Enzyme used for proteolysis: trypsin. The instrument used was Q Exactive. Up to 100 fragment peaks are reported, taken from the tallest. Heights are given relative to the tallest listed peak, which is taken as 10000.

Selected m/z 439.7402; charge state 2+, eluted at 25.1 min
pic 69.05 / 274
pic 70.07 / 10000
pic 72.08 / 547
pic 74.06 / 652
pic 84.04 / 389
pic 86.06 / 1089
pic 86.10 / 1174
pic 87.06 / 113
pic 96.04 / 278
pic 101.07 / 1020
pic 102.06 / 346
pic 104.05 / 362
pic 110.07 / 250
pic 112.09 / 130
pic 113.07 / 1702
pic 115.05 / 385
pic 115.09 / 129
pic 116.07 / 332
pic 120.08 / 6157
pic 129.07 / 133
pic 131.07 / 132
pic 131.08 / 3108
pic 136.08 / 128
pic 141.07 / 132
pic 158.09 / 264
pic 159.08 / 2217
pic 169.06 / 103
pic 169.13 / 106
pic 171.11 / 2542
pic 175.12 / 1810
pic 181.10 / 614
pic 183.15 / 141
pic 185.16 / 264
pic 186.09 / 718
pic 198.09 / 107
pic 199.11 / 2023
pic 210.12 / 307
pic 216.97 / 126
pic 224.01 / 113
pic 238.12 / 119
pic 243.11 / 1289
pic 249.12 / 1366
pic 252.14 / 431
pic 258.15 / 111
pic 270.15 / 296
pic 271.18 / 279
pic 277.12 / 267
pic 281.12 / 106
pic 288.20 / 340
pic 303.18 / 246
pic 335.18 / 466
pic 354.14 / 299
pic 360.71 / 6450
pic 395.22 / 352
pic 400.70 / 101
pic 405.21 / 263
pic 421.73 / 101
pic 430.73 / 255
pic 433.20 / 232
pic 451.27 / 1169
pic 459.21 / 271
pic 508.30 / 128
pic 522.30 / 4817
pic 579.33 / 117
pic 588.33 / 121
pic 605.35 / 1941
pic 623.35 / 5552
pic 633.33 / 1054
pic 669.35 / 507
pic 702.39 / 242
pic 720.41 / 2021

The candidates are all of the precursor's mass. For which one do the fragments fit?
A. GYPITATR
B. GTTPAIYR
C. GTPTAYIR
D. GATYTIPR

C, that is, GTPTAYIR.

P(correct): 0.99
Peak identities: 70.07 immonium P, 74.06 immonium T, 86.10 immonium L/I, 112.09 immonium R-NH3, 131.08 a2, 136.08 immonium Y, 141.07 b2-H2O, 158.09 y1-NH3, 159.08 b2, 171.11 int(TP-CO), 175.12 y1, 181.10 int(TP-H2O), 199.11 int(TP), 238.12 b3-H2O, 252.14 int(PTA-H2O), 270.15 int(PTA), 271.18 y2-NH3, 288.20 y2, 303.18 y5-H2O++, 360.71 y6++, 430.73 precursor-H2O++, 451.27 y3, 522.30 y4, 623.35 y5, 702.39 y6-H2O, 720.41 y6